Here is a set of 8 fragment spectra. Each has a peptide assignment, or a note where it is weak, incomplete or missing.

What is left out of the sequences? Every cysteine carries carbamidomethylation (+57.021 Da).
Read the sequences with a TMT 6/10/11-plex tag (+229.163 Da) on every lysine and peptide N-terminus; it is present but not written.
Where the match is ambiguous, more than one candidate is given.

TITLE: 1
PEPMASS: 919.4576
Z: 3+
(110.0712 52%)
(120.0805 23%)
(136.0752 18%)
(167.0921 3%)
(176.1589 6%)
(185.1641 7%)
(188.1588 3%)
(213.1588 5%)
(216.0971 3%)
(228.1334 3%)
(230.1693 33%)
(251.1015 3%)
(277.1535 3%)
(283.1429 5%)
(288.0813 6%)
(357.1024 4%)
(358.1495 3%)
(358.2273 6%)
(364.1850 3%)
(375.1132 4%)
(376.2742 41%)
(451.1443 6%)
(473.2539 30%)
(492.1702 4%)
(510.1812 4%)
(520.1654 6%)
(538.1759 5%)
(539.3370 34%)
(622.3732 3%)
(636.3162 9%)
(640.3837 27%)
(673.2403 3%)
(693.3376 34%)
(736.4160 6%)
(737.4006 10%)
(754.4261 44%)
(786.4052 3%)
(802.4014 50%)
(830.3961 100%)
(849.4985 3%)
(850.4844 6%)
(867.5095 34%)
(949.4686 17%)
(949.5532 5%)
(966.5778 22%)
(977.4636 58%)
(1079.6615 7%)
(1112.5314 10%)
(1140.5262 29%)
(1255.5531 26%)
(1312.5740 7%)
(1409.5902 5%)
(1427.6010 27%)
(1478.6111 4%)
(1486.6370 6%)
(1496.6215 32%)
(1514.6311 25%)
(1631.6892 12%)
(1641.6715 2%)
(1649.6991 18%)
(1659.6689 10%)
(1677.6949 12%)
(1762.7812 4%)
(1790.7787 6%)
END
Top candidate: QDYGHFYN(+0.98)GDSYIVLNTYK
Confidence: 99%
Chemical formula: C122[13C]8H184N26[15N]2O38
Organism: Nematostella vectensis
Observed mass: 2755.351 Da
Fragment assignments: 376.2742 (y1); 539.3370 (y2); 640.3837 (y3); 754.4261 (y4); 867.5095 (y5); 966.5778 (y6); 1079.6615 (y7); 358.2273 (b1); 473.2539 (b2); 636.3162 (b3); 693.3376 (b4); 830.3961 (b5); 977.4636 (b6); 1140.5262 (b7); 1255.5531 (b8); 1312.5740 (b9); 1427.6010 (b10); 1514.6311 (b11); 1677.6949 (b12); 1790.7787 (b13); 622.3732 (y3-18); 736.4160 (y4-18); 737.4006 (y4-17); 849.4985 (y5-18); 850.4844 (y5-17); 949.5532 (y6-17); 1409.5902 (b10-18); 1496.6215 (b11-18); 802.4014 (a5); 949.4686 (a6); 1112.5314 (a7); 1486.6370 (a11); 1649.6991 (a12); 1762.7812 (a13); 185.1641 (int. IV-28); 213.1588 (int. IV); 216.0971 (int. NT); 228.1334 (int. LN); 251.1015 (int. SY); 277.1535 (int. YI); 288.0813 (int. N(+0.98)GD); 358.1495 (int. YGH); 364.1850 (int. SYI); 375.1132 (int. N(+0.98)GDS); 451.1443 (int. YN(+0.98)GD); 110.0712 (immonium H); 120.0805 (immonium F); 136.0752 (immonium Y); 230.1693 (intact tag)

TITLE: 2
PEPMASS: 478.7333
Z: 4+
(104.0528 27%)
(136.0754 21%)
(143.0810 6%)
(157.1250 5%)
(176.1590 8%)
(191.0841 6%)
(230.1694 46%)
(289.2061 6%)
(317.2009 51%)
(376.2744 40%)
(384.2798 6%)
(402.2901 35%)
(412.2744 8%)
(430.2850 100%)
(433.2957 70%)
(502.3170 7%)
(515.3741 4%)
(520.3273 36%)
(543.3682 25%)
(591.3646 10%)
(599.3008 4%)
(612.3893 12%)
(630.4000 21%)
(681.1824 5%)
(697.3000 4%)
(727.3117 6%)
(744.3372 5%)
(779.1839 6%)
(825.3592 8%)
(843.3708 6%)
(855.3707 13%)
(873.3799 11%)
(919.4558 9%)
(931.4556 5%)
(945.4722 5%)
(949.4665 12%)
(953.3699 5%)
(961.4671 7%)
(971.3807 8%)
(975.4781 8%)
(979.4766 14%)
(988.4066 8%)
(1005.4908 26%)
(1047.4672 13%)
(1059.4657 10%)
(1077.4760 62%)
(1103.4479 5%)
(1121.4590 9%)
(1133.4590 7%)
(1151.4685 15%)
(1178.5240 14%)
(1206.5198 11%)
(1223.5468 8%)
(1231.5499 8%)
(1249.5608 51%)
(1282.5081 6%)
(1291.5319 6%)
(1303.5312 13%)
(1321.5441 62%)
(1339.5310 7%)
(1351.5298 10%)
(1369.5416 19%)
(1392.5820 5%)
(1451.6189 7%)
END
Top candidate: SIISMYDEDASGK with a calcium ion in place of two protons (+37.947 Da) (unlocalised)
Confidence: 90%
Organism: Nematostella vectensis
Observed mass: 1910.904 Da
Fragment assignments: 376.2744 (y1); 433.2957 (y2); 520.3273 (y3); 591.3646 (y4); 873.3799 (y6); 988.4066 (y7); 1151.4685 (y8); 1282.5081 (y9); 1369.5416 (y10); 317.2009 (b1); 430.2850 (b2); 543.3682 (b3); 630.4000 (b4); 1206.5198 (b8); 1321.5441 (b9); 1392.5820 (b10); 502.3170 (y3-18); 855.3707 (y6-18); 971.3807 (y7-17); 1133.4590 (y8-18); 1351.5298 (y10-18); 412.2744 (b2-18); 612.3893 (b4-18); 1303.5312 (b9-18); 289.2061 (a1); 402.2901 (a2); 515.3741 (a3); 1178.5240 (a8); 104.0528 (immonium M); 136.0754 (immonium Y); 230.1694 (intact tag)

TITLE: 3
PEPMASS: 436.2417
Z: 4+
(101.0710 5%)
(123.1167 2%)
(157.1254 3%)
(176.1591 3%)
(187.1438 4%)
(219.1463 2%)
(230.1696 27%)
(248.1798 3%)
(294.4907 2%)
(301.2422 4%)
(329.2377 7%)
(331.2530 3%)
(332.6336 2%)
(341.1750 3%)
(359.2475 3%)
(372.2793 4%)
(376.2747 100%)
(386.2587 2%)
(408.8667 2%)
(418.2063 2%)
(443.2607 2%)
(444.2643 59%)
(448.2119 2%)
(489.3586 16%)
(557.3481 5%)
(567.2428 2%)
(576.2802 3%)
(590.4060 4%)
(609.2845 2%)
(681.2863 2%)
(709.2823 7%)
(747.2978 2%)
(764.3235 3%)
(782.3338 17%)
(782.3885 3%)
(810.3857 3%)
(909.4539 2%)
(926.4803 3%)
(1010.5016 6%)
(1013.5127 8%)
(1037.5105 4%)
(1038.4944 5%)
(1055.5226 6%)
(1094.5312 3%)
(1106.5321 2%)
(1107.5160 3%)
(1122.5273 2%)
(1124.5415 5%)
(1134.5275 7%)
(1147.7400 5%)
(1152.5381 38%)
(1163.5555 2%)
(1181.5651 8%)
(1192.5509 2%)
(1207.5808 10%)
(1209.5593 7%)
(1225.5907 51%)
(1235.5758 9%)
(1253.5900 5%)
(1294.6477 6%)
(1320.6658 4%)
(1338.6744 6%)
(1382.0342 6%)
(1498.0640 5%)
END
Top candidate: no reliable match
Observed mass: 1740.938 Da

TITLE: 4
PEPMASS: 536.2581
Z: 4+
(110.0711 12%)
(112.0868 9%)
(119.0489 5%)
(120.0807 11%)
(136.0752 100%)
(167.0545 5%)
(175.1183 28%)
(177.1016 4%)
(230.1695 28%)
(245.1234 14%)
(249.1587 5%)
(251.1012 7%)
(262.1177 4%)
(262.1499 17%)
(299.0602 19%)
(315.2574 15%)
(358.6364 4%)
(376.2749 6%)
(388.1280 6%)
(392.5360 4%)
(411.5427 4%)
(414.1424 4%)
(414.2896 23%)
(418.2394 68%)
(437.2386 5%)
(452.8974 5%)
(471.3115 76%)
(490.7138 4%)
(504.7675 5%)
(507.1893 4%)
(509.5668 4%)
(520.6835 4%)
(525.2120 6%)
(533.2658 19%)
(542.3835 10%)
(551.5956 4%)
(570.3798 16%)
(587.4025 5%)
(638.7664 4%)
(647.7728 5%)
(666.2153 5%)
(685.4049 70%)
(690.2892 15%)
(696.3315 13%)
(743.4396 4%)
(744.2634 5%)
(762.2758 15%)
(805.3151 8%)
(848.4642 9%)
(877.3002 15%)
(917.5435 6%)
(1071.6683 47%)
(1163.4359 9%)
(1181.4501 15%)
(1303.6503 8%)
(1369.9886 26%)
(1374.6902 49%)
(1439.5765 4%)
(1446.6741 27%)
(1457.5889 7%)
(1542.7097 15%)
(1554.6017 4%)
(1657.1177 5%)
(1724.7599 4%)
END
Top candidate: IAGVDYIGFGADYDGVSR with a potassium ion in place of a proton (+37.956 Da) (unlocalised)
Confidence: 90%
Organism: Nematostella vectensis
Observed mass: 2141.003 Da
Fragment assignments: 175.1183 (y1); 262.1499 (y2); 418.2394 (y4); 533.2658 (y5); 696.3315 (y6); 1181.4501 (y11); 647.7728 (y12^2+); 1457.5889 (y13); 414.2896 (b2); 471.3115 (b3); 570.3798 (b4); 685.4049 (b5); 848.4642 (b6); 1446.6741 (b12); 1724.7599 (b14); 245.1234 (y2-17); 1163.4359 (y11-18); 638.7664 (y12-18^2+); 1439.5765 (y13-18); 1554.6017 (y14-18); 315.2574 (a1); 542.3835 (a4); 262.1177 (int. GFG); 112.0868 (immonium R-17); 120.0807 (immonium F); 136.0752 (immonium Y); 230.1695 (intact tag)

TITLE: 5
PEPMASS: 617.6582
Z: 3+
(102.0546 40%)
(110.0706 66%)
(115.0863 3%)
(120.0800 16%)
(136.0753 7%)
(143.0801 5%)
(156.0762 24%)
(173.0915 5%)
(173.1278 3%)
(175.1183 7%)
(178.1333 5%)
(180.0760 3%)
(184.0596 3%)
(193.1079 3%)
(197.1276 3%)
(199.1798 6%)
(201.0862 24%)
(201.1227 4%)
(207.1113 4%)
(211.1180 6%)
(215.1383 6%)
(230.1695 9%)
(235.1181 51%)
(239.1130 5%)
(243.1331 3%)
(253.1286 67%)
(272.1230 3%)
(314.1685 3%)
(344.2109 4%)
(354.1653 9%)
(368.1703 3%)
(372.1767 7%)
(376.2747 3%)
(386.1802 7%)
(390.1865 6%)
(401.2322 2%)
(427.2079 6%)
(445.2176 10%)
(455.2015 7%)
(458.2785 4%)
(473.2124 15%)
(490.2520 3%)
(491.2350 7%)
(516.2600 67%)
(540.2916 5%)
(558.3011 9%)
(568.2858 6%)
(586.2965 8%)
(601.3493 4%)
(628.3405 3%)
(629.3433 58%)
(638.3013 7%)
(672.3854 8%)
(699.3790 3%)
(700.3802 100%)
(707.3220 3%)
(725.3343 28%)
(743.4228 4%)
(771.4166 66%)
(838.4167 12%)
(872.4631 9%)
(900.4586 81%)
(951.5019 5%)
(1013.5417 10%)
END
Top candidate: NGDLAAELLSFTHPH
Confidence: 99%
Chemical formula: C80[13C]4H128N21[15N]O25
Organism: Nematostella vectensis
Observed mass: 1849.953 Da
Fragment assignments: 156.0762 (y1); 253.1286 (y2); 390.1865 (y3); 491.2350 (y4); 638.3013 (y5); 725.3343 (y6); 838.4167 (y7); 951.5019 (y8); 344.2109 (b1); 401.2322 (b2); 516.2600 (b3); 629.3433 (b4); 700.3802 (b5); 771.4166 (b6); 900.4586 (b7); 1013.5417 (b8); 235.1181 (y2-18); 372.1767 (y3-18); 707.3220 (y6-18); 354.1653 (y6-18^2+); 601.3493 (a4); 672.3854 (a5); 743.4228 (a6); 872.4631 (a7); 115.0863 (int. AA-28); 143.0801 (int. AA); 173.0915 (int. AE-28); 173.1278 (int. LS-28); 201.0862 (int. AE); 201.1227 (int. LS); 211.1180 (int. TH-28); 215.1383 (int. EL-28); 239.1130 (int. TH); 243.1331 (int. EL); 272.1230 (int. AAE); 314.1685 (int. AEL); 368.1703 (int. FTH-18); 386.1802 (int. FTH); 473.2124 (int. SFTH); 102.0546 (immonium E); 110.0706 (immonium H); 120.0800 (immonium F); 230.1695 (intact tag)

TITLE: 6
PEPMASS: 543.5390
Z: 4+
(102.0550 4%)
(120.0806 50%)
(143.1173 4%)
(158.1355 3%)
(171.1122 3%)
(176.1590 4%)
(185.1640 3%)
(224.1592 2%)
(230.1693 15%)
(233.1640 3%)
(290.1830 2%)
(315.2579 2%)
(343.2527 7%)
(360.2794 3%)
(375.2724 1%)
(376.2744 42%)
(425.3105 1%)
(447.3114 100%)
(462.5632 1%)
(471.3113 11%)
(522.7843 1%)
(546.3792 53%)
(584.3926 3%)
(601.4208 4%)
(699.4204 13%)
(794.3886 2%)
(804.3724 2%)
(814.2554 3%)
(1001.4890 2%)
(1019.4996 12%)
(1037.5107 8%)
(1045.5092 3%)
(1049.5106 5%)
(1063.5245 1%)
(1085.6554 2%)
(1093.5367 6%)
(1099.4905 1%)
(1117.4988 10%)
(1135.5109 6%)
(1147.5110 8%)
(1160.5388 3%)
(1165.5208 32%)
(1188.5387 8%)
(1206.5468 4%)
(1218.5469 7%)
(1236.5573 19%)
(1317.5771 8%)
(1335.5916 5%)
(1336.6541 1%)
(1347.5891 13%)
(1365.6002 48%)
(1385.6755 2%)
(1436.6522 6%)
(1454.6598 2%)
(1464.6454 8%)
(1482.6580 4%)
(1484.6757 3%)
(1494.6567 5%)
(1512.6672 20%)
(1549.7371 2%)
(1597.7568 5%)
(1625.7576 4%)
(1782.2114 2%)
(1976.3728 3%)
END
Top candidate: LQLDSPEDAEFIVAK and a calcium ion in place of two protons (+37.947 Da), position not fixed by the fragments
Confidence: 90%
Organism: Nematostella vectensis
Observed mass: 2170.127 Da
Fragment assignments: 376.2744 (y1); 447.3114 (y2); 224.1592 (y2^2+); 546.3792 (y3); 1385.6755 (y10); 343.2527 (b1); 471.3113 (b2); 584.3926 (b3); 699.4204 (b4); 1165.5208 (b8); 1236.5573 (b9); 1365.6002 (b10); 1512.6672 (b11); 1625.7576 (b12); 1147.5110 (b8-18); 1218.5469 (b9-18); 1347.5891 (b10-18); 1494.6567 (b11-18); 315.2579 (a1); 1484.6757 (a11); 1597.7568 (a12); 143.1173 (int. VA-28); 171.1122 (int. VA); 102.0550 (immonium E); 120.0806 (immonium F); 230.1693 (intact tag)

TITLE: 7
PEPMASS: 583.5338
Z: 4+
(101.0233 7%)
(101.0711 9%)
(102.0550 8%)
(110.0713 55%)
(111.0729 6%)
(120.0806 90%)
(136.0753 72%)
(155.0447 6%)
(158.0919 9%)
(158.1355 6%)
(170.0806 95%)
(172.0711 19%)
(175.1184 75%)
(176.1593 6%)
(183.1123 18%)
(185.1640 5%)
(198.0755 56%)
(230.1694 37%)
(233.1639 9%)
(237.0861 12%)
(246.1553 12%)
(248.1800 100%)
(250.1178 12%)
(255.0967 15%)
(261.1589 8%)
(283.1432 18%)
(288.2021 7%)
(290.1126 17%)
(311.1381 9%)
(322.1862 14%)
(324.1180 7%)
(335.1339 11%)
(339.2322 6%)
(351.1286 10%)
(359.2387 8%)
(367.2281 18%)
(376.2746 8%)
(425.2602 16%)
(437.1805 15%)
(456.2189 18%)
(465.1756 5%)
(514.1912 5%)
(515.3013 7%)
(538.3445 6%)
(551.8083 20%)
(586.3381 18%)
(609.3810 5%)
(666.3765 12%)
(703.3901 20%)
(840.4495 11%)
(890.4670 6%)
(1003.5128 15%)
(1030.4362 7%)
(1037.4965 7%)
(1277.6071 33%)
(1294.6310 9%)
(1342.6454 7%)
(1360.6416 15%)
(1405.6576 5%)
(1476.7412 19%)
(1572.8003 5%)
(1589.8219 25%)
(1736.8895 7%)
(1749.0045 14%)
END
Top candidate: no reliable match
Observed mass: 2330.106 Da

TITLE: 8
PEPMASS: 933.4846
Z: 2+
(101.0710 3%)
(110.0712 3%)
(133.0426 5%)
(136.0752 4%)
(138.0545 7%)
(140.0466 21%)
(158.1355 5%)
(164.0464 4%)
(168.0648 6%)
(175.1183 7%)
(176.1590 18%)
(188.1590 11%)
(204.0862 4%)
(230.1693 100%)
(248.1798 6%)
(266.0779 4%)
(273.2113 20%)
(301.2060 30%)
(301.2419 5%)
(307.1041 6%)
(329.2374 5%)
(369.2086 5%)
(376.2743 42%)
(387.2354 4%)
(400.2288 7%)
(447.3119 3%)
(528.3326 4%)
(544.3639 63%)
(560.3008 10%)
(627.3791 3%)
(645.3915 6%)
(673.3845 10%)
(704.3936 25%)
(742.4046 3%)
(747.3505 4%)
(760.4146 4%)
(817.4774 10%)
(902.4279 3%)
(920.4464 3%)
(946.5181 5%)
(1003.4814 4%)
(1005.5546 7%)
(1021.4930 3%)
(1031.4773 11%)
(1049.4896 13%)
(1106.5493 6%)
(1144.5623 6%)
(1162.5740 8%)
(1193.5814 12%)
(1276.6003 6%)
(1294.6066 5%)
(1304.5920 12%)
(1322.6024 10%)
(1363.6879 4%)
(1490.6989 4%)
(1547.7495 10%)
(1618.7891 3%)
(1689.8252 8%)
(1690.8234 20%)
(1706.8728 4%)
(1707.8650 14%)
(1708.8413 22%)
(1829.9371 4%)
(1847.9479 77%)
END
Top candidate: AW(+15.99)GISCELCPAK
Confidence: 90%
Chemical formula: C76[13C]8H134N18[15N]2O23S2
Organism: Nematostella vectensis
Observed mass: 1864.955 Da
Fragment assignments: 376.2743 (y1); 447.3119 (y2); 544.3639 (y3); 704.3936 (y4); 817.4774 (y5); 946.5181 (y6); 1106.5493 (y7); 1193.5814 (y8); 1363.6879 (y10); 301.2060 (b1); 560.3008 (b3); 673.3845 (b4); 760.4146 (b5); 920.4464 (b6); 1049.4896 (b7); 1162.5740 (b8); 1322.6024 (b9); 1490.6989 (b11); 1547.7495 (y11-18); 742.4046 (b5-18); 902.4279 (b6-18); 1031.4773 (b7-18); 1144.5623 (b8-18); 1304.5920 (b9-18); 273.2113 (a1); 645.3915 (a4); 1021.4930 (a7); 1294.6066 (a9); 133.0426 (immonium C(cam)); 230.1693 (intact tag)

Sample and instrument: The sample was prepared from Nematostella vectensis. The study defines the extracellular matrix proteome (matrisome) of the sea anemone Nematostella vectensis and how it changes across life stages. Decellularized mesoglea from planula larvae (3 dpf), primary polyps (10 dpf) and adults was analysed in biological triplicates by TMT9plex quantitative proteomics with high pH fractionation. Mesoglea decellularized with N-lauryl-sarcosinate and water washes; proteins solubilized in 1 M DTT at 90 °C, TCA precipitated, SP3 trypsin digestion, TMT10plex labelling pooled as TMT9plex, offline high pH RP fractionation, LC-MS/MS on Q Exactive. Enzymatic digestion was performed using trypsin. Instrument used: Q Exactive.